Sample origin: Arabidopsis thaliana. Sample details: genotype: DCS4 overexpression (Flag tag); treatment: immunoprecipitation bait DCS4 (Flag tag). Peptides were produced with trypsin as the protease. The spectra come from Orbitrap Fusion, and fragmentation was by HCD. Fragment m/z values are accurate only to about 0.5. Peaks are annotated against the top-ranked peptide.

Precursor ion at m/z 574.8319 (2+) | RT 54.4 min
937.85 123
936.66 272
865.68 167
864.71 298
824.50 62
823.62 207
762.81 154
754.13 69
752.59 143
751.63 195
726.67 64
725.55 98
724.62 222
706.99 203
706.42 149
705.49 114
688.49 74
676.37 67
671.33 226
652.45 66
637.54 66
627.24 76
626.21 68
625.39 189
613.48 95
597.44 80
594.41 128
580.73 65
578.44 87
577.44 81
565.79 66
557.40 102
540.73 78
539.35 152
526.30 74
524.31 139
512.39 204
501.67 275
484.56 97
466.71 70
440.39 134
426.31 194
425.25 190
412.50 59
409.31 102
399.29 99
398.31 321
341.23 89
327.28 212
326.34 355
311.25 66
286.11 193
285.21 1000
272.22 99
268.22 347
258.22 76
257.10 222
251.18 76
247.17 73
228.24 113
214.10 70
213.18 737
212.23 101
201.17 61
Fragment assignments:
213.18	y2+ +GH
326.34	y3+ +I
425.25	y4+ +V
524.31	y5+ +V
637.54	y6+ +I
751.63	y7+ +N
864.71	y8+ +I
501.67	y9++ +H
285.21	b2+ +FH
398.31	b3+ +I
512.39	b4+ +N
625.39	b5+ +I
724.62	b6+ +V
823.62	b7+ +V
936.66	b8+ +I
706.42	b6-H2O+
597.44	a5+
399.29	b3+ M+1
626.21	b5+ M+1
725.55	b6+ M+1
824.50	b7+ M+1
865.68	y8+ M+1
937.85	b8+ M+1
Proposed sequence: FHINIVVIGH (confidence 99%)
Modifications: none
Formula: C55H85N15O12
Calculated monoisotopic mass: 1147.6502 Da
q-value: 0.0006
Observed mass: 1147.649 Da
Termini: one end was not made by the enzyme